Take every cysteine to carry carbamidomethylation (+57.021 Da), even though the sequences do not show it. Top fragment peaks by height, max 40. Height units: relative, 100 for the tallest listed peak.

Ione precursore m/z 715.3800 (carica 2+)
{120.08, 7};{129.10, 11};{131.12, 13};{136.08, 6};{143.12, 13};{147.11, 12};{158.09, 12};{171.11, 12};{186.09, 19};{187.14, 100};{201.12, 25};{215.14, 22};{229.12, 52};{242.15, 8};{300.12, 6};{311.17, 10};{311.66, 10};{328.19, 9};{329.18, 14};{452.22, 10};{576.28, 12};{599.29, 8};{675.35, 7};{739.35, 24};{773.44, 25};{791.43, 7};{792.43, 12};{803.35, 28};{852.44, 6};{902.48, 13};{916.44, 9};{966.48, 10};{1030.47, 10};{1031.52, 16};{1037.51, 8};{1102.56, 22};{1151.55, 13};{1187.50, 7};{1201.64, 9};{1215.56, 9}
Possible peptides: {"VEVAEEPTDITVK": "99%"}
PTMs: none | Elemental formula: C62H104N14O24 | Theoretical neutral mass: 1428.7348 Da | Share of listed intensity explained: 31% | Backbone bonds with an ion: 6 of 12 | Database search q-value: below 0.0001 | Stretches of unproven order: V1-E2, P7-V12
Identified fragments:
{120.08, 7} [?];{129.10, 11} [y1-H2O+];{131.12, 13} [?];{136.08, 6} [?];{143.12, 13} [?];{147.11, 12} [y1+];{158.09, 12} [?];{171.11, 12} [?];{186.09, 19} [?];{187.14, 100} [?];{201.12, 25} [a2+];{215.14, 22} [?];{229.12, 52} [b2+];{242.15, 8} [?];{300.12, 6} [?];{311.17, 10} [?];{311.66, 10} [?];{328.19, 9} [b3+];{329.18, 14} [?];{452.22, 10} [?];{576.28, 12} [?];{599.29, 8} [?];{675.35, 7} [?];{739.35, 24} [?];{773.44, 25} [y7+];{791.43, 7} [?];{792.43, 12} [?];{803.35, 28} [?];{852.44, 6} [?];{902.48, 13} [y8+];{916.44, 9} [?];{966.48, 10} [?];{1030.47, 10} [?];{1031.52, 16} [y9+];{1037.51, 8} [?];{1102.56, 22} [y10+];{1151.55, 13} [?];{1187.50, 7} [?];{1201.64, 9} [y11+];{1215.56, 9} [?]
Looks chimeric with: TINANIGM(ox)FGTM(ox)K [z=2] - 215.14 b2+, 329.18 b3+, 452.22 y4+, 599.29 y5+, 803.35 y7+, 916.44 y8+, 1030.47 y9+, 1215.56 y11+

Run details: The origin of the sample is Arabidopsis thaliana. The study asks how state transitions affect thylakoid protein turnover in Arabidopsis. In vivo 15N labelling was used to measure turnover rates in wild type Col-0 and in stn7-1 and tap38-1 knockout mutants, which are locked in State I and State II respectively. Only two wild-type runs, at labelling time points T0 and T1, are present here. Sample conditions: strain: Col-0; genotype: wild type; treatment: 15N metabolic labelling. Peptides were produced with trypsin as the protease. Mass spectrometer: Orbitrap Exploris 240. Fragmentation method: HCD.